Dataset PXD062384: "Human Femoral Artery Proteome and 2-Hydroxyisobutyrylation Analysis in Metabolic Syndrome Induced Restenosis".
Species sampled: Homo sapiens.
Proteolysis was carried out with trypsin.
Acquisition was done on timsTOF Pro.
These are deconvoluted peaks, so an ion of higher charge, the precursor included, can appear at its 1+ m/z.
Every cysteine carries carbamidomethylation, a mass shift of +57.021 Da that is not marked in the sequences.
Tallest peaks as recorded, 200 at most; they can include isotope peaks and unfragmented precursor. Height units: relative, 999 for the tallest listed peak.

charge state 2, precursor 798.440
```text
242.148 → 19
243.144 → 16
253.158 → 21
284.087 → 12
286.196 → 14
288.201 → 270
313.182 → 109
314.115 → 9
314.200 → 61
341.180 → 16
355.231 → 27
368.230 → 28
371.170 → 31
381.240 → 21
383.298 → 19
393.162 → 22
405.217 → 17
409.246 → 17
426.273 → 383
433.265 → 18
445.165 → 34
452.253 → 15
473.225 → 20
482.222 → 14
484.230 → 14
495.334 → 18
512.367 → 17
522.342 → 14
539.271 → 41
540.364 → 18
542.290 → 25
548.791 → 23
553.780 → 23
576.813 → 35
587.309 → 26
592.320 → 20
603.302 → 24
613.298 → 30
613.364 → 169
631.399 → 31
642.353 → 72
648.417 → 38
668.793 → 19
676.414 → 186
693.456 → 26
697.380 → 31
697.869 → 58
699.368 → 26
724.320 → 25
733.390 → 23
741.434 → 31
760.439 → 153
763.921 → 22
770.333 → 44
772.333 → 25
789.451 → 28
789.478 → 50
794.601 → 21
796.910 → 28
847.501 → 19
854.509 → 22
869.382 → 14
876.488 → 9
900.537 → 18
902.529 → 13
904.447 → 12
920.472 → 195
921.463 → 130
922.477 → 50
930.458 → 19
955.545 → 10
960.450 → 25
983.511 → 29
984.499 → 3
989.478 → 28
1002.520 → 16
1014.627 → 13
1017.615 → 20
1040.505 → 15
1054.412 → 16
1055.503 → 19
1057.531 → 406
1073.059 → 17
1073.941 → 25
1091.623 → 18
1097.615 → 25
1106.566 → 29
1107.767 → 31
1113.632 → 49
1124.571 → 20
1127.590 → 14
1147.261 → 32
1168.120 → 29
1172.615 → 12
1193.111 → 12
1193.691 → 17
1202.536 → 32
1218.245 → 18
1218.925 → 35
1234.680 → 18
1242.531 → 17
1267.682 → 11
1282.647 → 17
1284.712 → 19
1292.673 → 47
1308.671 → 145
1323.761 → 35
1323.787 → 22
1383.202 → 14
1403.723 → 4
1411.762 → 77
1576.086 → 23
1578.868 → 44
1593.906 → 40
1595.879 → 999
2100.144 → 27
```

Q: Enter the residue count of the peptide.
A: Peptide length = 13 residues.

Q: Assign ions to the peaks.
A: 288.20 y2 +IR; 613.36 y5 +PLD; 760.44 y6 +F; 920.47 y7 +C; 1057.53 y8 +H; 642.35 y10(2+) +LL; 1411.76 y11 +Q; 313.18 b3 +ALQ; 426.27 b4 +L; 676.41 b6 +LH; 983.51 b8 +CF; 1308.67 b11 +PLD; 1040.51 y8-NH3; 576.81 y9-H2O(2+); 697.38 y11-H2O(2+); 697.87 y11-NH3(2+); 409.25 b4-NH3; 648.42 a6; 789.45 precursor-H2O(2+); 1595.88 precursor; 242.15 internal LQ; 445.17 internal HCF

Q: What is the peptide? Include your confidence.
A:
#1 ALQLLHCFPLDIR [99%]

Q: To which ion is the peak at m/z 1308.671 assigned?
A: Peak m/z 1308.671 -> b11: the first 11 residues (ALQLLHCFPLD), charge 1+.

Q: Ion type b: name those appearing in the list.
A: b3, b4, b6, b8 and b11.